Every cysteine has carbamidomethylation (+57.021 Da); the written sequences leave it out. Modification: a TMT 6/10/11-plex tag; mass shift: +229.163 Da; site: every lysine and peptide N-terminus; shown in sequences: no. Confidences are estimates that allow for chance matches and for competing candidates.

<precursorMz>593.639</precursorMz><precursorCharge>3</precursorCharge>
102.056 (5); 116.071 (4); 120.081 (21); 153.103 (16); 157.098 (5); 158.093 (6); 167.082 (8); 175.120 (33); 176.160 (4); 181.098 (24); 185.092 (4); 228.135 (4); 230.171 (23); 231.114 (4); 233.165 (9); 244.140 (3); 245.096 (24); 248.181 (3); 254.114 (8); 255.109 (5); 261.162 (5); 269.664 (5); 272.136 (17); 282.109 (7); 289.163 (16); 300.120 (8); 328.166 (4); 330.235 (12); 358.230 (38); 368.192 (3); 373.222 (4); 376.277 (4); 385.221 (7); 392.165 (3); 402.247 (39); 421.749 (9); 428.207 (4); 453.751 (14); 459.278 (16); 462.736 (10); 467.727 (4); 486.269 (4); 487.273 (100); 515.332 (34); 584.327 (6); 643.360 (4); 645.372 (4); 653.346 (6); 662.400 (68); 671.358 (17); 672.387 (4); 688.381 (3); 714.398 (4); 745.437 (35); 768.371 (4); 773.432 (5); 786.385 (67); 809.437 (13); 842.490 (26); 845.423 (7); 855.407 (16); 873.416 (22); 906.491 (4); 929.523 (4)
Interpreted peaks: 175.120 -> y1 +R; 289.163 -> y2 +N; 402.247 -> y3 +I; 515.332 -> y4 +I; 662.400 -> y5 +F; 809.437 -> y6 +M[Oxidation]; 906.491 -> y7 +P; 453.751 -> y7 2+; 358.230 -> b1 +Q; 487.273 -> b2 +E; 584.327 -> b3 +P; 671.358 -> b4 +S; 786.385 -> b5 +D; 873.416 -> b6 +S; 158.093 -> y1-NH3; 272.136 -> y2-NH3; 385.221 -> y3-NH3; 645.372 -> y5-NH3; 745.437 -> y6-CH4SO; 842.490 -> y7-CH4SO; 421.749 -> y7-CH4SO 2+; 929.523 -> y8-CH4SO; 653.346 -> b4-H2O; 768.371 -> b5-H2O; 855.407 -> b6-H2O; 330.235 -> a1; 459.278 -> a2; 643.360 -> a4; 845.423 -> a6; 157.098 -> int PS-CO; 167.082 -> int PS-H2O; 185.092 -> int PS; 228.135 -> int IN; 233.165 -> int FI-CO; 245.096 -> int PM[Oxidation]; 261.162 -> int FI; 282.109 -> int PSD-H2O; 300.120 -> int PSD; 392.165 -> int PM[Oxidation]F; 102.056 -> Imm-E; 120.081 -> Imm-F; 230.171 -> intact tag
Possible peptides:
#1 QEPSDSPM[Oxidation]FIINR 99%
Molecular formula: C74[13C]4H124N19[15N]O25S; Intensity explained: 86%; Bond coverage: 12 of 12; Measured neutral mass: 1777.895 Da

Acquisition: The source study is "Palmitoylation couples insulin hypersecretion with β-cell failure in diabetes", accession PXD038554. The sample was obtained from Mus musculus. Digestion: trypsin. MS/MS acquired on Q Exactive HF.